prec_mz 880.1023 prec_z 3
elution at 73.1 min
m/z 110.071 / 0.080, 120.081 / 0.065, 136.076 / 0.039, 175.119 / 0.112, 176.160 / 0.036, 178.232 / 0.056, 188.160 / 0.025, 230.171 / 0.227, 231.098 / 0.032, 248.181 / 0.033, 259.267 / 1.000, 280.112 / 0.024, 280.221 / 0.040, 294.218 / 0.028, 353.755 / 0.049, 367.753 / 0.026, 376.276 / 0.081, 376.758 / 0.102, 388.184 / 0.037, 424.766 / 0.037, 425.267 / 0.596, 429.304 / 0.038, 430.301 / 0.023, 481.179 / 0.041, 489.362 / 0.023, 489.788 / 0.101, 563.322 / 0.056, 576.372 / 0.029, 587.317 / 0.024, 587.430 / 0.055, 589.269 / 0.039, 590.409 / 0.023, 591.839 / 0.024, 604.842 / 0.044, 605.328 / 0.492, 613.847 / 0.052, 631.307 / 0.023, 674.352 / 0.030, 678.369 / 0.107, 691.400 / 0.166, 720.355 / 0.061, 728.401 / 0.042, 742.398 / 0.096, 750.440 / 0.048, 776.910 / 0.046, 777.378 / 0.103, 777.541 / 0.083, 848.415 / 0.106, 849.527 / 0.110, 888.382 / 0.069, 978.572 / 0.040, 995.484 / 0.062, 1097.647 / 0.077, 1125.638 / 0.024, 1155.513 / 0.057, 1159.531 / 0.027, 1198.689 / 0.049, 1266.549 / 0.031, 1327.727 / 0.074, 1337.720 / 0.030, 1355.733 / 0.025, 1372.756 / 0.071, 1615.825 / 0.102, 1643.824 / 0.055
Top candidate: [TMT6plex]-K[TMT6plex]FN[Deamidated]EFTEQC[Carbamidomethyl]FAGN[Deamidated]SLTER
Estimated probability: 0.99
Calculated monoisotopic mass: 2637.2787 Da
Protein: Uncharacterized protein YurZ (yurZ, O32166)
Protein positions: 37-54
Protein's organism: Bacillus subtilis
Neutral mass: 2637.285 Da
Residues whose order the peaks leave open: S14-E17
Annotation:
120.08  immonium F
175.12  y1
230.17  cleaved tag
231.10  TE internal
294.22  b1^2
367.75  b2^2
388.18  y3-NH3
425.27  b3^2
489.79  b4^2
563.32  b5^2
587.32  y5-H2O
587.43  b1
604.84  b6-H2O^2
605.33  y5
613.85  b6^2
678.37  b7^2
720.36  y6
742.40  b8^2
777.38  y7
848.42  y8
849.53  b3
978.57  b4
995.48  y9
1097.65  a5
1125.64  b5
1155.51  y10
1266.55  y11-NH3
1327.73  a7
1337.72  b7-H2O
1355.73  b7
1615.83  a9
1643.82  b9

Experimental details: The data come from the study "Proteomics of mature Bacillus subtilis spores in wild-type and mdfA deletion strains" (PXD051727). The sample originates from Bacillus subtilis PY79. Recorded for this sample: strain: PY79; material: mature spores; extract: high pH reversed-phase peptide fraction; fraction: 3. For digestion, trypsin was used. Measured on Orbitrap Fusion.